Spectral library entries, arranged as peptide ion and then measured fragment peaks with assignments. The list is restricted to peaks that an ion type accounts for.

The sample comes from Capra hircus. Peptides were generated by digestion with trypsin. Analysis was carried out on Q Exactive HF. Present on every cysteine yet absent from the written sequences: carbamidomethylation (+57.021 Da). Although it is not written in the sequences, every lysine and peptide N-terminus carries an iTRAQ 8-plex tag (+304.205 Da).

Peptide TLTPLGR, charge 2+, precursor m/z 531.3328
productMz=112.0867, int=0.30, id=R-NH3 immonium
productMz=158.0922, int=0.33, id=y(1)-NH3
productMz=175.1190, int=0.99, id=y(1)
productMz=215.1144, int=0.21, id=y(2)-NH3
productMz=232.1404, int=0.25, id=y(2)
productMz=268.1653, int=0.20, id=internal PLG
productMz=328.1985, int=0.18, id=y(3)-NH3
productMz=406.2565, int=0.40, id=b(1)
productMz=424.2697, int=0.12, id=y(4)-H2O
productMz=425.2504, int=0.84, id=y(4)-NH3
productMz=442.2769, int=1.00, id=y(4)
productMz=501.3314, int=0.13, id=b(2)-H2O
productMz=519.3389, int=0.37, id=b(2)
productMz=522.3290, int=0.35, id=precursor-H2O++
productMz=526.2997, int=0.13, id=y(5)-NH3
productMz=543.3260, int=0.47, id=y(5)
productMz=602.3761, int=0.51, id=b(3)-H2O
productMz=620.3884, int=0.44, id=b(3)
productMz=656.4094, int=0.70, id=y(6)
ID confidence: 98%

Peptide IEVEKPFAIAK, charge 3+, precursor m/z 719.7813
productMz=102.0550, int=0.12, id=E immonium
productMz=305.2081, int=0.67, id=whole tag
productMz=316.1662, int=0.48, id=internal PFA
productMz=390.2990, int=0.22, id=a(1)
productMz=418.2929, int=1.00, id=b(1)
productMz=451.3138, int=0.67, id=y(1)
productMz=519.3484, int=0.11, id=a(2)
productMz=522.3513, int=0.67, id=y(2)
productMz=547.3351, int=0.95, id=b(2)
productMz=604.3742, int=0.27, id=b(5)++
productMz=618.4123, int=0.11, id=a(3)
productMz=635.4359, int=0.29, id=y(3)
productMz=646.4022, int=0.49, id=b(3)
productMz=706.4720, int=0.23, id=y(4)
productMz=726.4443, int=0.13, id=b(7)++
productMz=747.4561, int=0.11, id=y(8)-H2O++
productMz=761.9553, int=0.15, id=b(8)++
productMz=775.4495, int=0.58, id=b(4)
productMz=790.4579, int=0.11, id=internal EVEK
productMz=853.5385, int=0.13, id=y(5)
productMz=950.5961, int=0.53, id=y(6)
ID confidence: 99%

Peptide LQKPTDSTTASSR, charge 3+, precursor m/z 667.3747
productMz=101.0713, int=0.07, id=Q immonium
productMz=112.0870, int=0.06, id=R-NH3 immonium
productMz=158.0928, int=0.10, id=y(1)-NH3
productMz=175.1187, int=0.30, id=y(1)
productMz=245.1242, int=0.07, id=y(2)-NH3
productMz=349.1820, int=0.07, id=y(3)
productMz=390.2972, int=0.11, id=a(1)
productMz=401.1674, int=0.05, id=internal PTDS
productMz=418.2918, int=0.49, id=b(1)
productMz=420.2210, int=0.09, id=y(4)
productMz=489.8271, int=0.27, id=b(3)++
productMz=518.3554, int=0.06, id=a(2)
productMz=521.2698, int=0.10, id=y(5)
productMz=546.3513, int=0.38, id=b(2)
productMz=622.3157, int=0.08, id=y(6)
productMz=646.3932, int=0.08, id=b(6)++
productMz=691.3374, int=0.06, id=y(7)-H2O
productMz=709.3471, int=0.67, id=y(7)
productMz=727.8888, int=0.07, id=y(11)++
productMz=783.4049, int=0.09, id=y(12)-NH3++
productMz=925.4211, int=0.16, id=y(9)
productMz=1022.4742, int=1.00, id=y(10)
ID confidence: 99%

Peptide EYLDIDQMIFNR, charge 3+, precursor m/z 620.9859
productMz=101.0710, int=0.14, id=Q immonium
productMz=104.0528, int=0.18, id=M immonium
productMz=112.0868, int=0.06, id=R-NH3 immonium
productMz=136.0758, int=0.45, id=Y immonium
productMz=158.0929, int=0.09, id=y(1)-NH3
productMz=175.1188, int=0.36, id=y(1)
productMz=201.1236, int=0.28, id=internal LD-CO
productMz=217.1375, int=0.10, id=internal MI-CO
productMz=229.1183, int=0.23, id=internal LD
productMz=233.1658, int=0.06, id=internal IF-CO
productMz=244.0931, int=0.24, id=internal DQ
productMz=245.1317, int=0.04, id=internal MI
productMz=260.1072, int=0.04, id=internal QM
productMz=261.1601, int=0.04, id=internal IF
productMz=262.1194, int=0.07, id=internal FN
productMz=272.1353, int=0.20, id=y(2)-NH3
productMz=289.1619, int=0.16, id=y(2)
productMz=344.1456, int=0.04, id=internal DID
productMz=375.1338, int=0.06, id=internal DQM
productMz=392.1813, int=0.08, id=internal YLD
productMz=406.2546, int=0.08, id=a(1)
productMz=419.2036, int=0.15, id=y(3)-NH3
productMz=434.2514, int=1.00, id=b(1)
productMz=436.2301, int=0.46, id=y(3)
productMz=532.2833, int=0.06, id=y(4)-NH3
productMz=549.3149, int=0.53, id=y(4)
productMz=569.3206, int=0.22, id=a(2)
productMz=597.3143, int=0.71, id=b(2)
productMz=680.3558, int=0.35, id=y(5)
productMz=682.4023, int=0.06, id=a(3)
productMz=710.3971, int=0.18, id=b(3)
productMz=791.3862, int=0.19, id=y(6)-NH3
productMz=808.4135, int=0.28, id=y(6)
productMz=825.4257, int=0.93, id=b(4)
productMz=906.4191, int=0.04, id=y(7)-NH3
productMz=923.4408, int=0.23, id=y(7)
productMz=938.5167, int=0.06, id=b(5)
productMz=1036.5258, int=0.04, id=y(8)
productMz=1053.5344, int=0.13, id=b(6)
productMz=1151.5543, int=0.04, id=y(9)
productMz=1181.6046, int=0.04, id=b(7)
ID confidence: 99%

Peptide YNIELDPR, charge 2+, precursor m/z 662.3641
productMz=112.0869, int=0.02, id=R-NH3 immonium
productMz=157.1084, int=0.01, id=y(1)-H2O
productMz=158.0923, int=0.03, id=y(1)-NH3
productMz=175.1189, int=0.30, id=y(1)
productMz=254.1614, int=0.05, id=y(2)-H2O
productMz=255.1451, int=0.11, id=y(2)-NH3
productMz=272.1718, int=1.00, id=y(2)
productMz=440.2764, int=0.04, id=a(1)
productMz=468.2713, int=0.08, id=b(1)
productMz=554.3188, int=0.02, id=a(2)
productMz=582.3142, int=0.11, id=b(2)
productMz=667.4069, int=0.03, id=a(3)
productMz=695.3993, int=0.03, id=b(3)
productMz=824.4401, int=0.05, id=b(4)
productMz=937.5350, int=0.01, id=b(5)
productMz=1052.5485, int=0.04, id=b(6)
ID confidence: 99%

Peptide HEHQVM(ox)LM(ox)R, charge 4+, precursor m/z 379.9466
productMz=101.0713, int=0.17, id=Q immonium
productMz=110.0714, int=1.00, id=H immonium
productMz=175.1194, int=0.20, id=y(1)
productMz=221.6371, int=0.08, id=b(1)++
productMz=286.1591, int=0.07, id=b(2)++
productMz=354.6891, int=0.23, id=b(3)++
productMz=371.2403, int=0.18, id=y(3)-CH4SO
productMz=418.7200, int=0.19, id=b(4)++
productMz=442.2693, int=0.14, id=b(1)
productMz=571.3091, int=0.23, id=b(2)
ID confidence: 98%